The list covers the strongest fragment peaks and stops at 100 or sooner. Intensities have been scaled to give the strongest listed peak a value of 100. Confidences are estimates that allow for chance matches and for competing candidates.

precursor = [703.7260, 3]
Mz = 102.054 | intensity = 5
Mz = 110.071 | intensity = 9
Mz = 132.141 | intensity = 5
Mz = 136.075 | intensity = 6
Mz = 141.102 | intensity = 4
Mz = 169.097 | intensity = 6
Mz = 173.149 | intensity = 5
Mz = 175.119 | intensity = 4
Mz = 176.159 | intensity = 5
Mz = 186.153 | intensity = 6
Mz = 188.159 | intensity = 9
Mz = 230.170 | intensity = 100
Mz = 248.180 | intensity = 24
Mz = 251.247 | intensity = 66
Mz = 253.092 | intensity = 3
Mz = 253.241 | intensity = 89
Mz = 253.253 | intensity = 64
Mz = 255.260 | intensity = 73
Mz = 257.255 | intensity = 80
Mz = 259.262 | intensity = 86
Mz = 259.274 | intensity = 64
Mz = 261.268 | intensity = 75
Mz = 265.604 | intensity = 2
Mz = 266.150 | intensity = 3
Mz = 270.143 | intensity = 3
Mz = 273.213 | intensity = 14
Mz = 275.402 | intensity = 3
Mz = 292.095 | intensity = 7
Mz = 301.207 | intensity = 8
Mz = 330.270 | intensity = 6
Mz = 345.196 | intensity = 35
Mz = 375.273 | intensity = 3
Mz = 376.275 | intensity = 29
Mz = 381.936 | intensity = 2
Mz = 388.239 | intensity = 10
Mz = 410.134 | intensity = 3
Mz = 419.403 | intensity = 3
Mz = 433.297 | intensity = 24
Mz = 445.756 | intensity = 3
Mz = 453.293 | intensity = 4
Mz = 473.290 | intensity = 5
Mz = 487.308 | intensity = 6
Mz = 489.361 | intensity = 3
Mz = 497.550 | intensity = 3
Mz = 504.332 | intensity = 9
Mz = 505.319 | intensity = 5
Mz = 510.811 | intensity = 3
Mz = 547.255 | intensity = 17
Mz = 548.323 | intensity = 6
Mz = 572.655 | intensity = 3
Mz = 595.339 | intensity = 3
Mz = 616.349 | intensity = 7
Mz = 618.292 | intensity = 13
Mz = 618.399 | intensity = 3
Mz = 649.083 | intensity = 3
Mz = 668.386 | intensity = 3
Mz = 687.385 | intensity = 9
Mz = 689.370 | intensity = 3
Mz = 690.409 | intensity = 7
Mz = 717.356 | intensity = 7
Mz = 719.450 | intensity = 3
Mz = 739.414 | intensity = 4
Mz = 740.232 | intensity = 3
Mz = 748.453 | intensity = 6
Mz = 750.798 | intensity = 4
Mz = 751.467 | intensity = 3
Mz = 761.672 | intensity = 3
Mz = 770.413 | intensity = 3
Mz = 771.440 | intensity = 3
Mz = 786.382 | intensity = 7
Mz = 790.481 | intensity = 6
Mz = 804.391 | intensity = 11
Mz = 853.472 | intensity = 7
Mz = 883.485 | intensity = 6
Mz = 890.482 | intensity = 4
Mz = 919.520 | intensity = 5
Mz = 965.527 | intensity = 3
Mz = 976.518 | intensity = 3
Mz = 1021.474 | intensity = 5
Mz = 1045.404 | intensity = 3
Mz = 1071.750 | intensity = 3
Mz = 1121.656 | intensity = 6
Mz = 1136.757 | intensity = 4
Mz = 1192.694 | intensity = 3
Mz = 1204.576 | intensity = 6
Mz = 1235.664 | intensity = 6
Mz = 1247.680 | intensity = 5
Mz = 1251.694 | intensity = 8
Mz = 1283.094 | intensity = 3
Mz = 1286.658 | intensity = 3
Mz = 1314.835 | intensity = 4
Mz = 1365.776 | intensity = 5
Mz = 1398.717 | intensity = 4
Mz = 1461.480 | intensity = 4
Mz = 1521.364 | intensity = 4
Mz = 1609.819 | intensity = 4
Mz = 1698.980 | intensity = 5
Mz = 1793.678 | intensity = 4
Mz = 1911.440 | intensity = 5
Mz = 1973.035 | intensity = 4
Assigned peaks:
376.28 → y1
433.30 → y2
548.32 → y3
453.29 → y4^2+
510.81 → y5^2+
1121.66 → y6
1192.69 → y7
345.20 → b1
547.26 → b3
618.29 → b4
717.36 → b5
804.39 → b6
266.15 → y3-17^2+
786.38 → b6-18
689.37 → a5
230.17 → intact tag
Best match: [+229.1629]-N[+0.9840]SDAVSIATDK[+229.1629]DGK[+229.1629]
ID confidence: 90%
Formula: C81[13C]12H156N19[15N]3O32; Intensity explained: 22%; Backbone bonds with an ion: 12 of 13; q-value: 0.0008; Observed mass: 2108.156 Da

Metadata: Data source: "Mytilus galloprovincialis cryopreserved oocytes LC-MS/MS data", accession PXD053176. Sample source (organism): Mytilus galloprovincialis. Digested with trypsin. Tandem mass spectra were obtained on LTQ Orbitrap Elite.